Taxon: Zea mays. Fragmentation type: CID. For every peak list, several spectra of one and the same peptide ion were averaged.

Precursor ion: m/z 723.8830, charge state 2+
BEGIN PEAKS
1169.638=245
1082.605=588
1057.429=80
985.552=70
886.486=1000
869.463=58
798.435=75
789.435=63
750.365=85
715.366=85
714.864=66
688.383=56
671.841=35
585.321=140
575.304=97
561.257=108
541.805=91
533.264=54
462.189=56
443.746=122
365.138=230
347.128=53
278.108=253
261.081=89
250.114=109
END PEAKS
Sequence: NYSPVPTINNSIK (confidence 99%)
Modifications: none
Monoisotopic mass: 1445.7514 Da
Share of listed intensity explained: 93%
Backbone bonds with an ion: 7 of 12
Order not fixed by the main ion series: N1-Y2, N9-K13
Annotated peaks:
886.49  y8
1082.61  y10
278.11  b2
1169.64  y11
365.14  b3
585.32  y11(2+)
443.75  y8(2+)
250.11  a2
561.26  b5
575.30  y5
541.81  y10(2+)
261.08  b2-NH3
715.37  p-NH3(2+)
985.55  y9
714.86  p-H2O(2+)
789.44  y7
869.46  y8-NH3
688.38  y6
462.19  b4
533.26  a5
347.13  b3-H2O